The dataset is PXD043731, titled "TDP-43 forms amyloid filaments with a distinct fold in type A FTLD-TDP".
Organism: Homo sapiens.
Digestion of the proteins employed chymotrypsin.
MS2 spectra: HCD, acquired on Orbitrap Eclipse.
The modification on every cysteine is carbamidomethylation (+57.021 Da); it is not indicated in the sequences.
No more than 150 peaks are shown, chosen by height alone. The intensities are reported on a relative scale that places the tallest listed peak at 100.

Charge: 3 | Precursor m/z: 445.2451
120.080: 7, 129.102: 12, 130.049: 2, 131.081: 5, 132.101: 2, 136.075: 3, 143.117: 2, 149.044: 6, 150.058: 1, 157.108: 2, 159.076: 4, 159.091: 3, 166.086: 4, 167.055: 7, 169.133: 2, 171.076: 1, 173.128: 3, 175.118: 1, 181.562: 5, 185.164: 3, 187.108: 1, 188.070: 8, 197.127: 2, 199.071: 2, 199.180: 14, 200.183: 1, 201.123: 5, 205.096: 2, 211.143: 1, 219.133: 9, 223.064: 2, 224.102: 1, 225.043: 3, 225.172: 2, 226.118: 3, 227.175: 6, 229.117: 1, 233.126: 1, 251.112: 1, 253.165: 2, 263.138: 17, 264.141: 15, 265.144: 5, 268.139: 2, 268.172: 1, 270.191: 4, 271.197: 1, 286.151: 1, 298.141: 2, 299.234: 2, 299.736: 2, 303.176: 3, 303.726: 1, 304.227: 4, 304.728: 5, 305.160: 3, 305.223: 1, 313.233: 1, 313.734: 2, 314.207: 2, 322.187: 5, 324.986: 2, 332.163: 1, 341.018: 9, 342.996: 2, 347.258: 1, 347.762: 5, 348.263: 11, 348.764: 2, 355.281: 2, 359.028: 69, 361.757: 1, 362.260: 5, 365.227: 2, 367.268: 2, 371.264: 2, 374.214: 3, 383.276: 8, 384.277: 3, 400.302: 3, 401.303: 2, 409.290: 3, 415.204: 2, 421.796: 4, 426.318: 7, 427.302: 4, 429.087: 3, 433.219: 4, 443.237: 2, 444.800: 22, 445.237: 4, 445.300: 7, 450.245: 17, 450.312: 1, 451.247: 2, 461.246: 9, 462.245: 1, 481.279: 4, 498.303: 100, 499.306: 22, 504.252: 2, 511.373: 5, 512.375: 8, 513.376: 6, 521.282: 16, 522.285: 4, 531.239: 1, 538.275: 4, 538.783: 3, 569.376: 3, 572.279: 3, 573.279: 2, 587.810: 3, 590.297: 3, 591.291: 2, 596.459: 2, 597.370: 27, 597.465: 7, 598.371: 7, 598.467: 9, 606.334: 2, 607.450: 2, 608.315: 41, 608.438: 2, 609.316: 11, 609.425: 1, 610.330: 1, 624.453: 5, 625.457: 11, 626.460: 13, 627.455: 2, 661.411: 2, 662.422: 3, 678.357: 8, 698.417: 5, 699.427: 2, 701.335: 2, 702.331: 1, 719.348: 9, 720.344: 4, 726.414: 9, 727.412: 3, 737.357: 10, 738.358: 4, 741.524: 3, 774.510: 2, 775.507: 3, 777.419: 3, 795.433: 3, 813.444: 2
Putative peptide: RLLDVESAQRF
Certainty: 99%
Next best: none
Species: Homo sapiens | Precursor neutral mass: 1332.713 Da | Cleavage: one end was not made by the enzyme
Labelled peaks: 120.08 Imm-F, 131.08 internal-SA-CO, 159.08 internal-SA, 166.09 y1, 199.18 internal-LL-CO, 200.18 internal-LL-CO isotope, 201.12 internal-LD-CO, 227.18 internal-LL, 229.12 internal-LD, 253.17 b2-NH3, 270.19 b2, 271.20 b2 isotope, 305.16 y2-NH3, 322.19 y2, 355.28 a3, 383.28 b3, 384.28 b3 isotope, 433.22 y3-NH3, 443.24 internal-SAQR, 450.25 y3, 451.25 y3 isotope, 481.28 b4-NH3, 498.30 b4, 499.31 b4 isotope, 504.25 y4-NH3, 521.28 y4, 522.29 y4 isotope, 569.38 a5, 591.29 y5-NH3, 597.37 b5, 598.37 b5 isotope, 608.32 y5, 609.32 y5 isotope, 698.42 a6, 699.43 a6 isotope, 719.35 y6-H2O, 726.41 b6, 727.41 b6 isotope, 737.36 y6, 738.36 y6 isotope, 795.43 b7-H2O, 813.44 b7